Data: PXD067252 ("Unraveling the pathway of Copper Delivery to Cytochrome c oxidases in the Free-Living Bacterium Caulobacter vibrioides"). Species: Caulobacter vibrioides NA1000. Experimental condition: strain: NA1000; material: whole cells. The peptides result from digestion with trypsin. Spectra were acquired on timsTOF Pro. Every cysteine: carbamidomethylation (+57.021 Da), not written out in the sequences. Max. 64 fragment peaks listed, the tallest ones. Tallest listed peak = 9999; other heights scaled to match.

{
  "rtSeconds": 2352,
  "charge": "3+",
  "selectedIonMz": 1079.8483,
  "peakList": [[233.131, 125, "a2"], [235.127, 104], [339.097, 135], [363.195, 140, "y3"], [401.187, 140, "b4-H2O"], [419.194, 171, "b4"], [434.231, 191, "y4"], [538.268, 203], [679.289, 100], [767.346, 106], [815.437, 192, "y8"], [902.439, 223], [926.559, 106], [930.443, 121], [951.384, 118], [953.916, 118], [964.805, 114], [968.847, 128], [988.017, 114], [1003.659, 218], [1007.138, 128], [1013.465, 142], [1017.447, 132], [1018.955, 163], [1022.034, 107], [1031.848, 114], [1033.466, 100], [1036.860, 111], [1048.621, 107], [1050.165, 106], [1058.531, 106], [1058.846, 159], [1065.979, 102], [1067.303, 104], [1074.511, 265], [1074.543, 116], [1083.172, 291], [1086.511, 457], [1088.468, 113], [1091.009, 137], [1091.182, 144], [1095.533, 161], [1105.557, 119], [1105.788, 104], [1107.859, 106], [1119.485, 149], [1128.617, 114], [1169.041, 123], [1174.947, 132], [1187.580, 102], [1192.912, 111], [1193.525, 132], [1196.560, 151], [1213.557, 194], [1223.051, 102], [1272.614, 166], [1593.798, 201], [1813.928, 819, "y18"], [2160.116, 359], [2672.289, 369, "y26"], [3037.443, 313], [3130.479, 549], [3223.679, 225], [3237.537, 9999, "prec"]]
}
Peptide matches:
- M(+15.99)ISAFEANCDGLVGPTHSYVGLSPGNLASTR - 0.60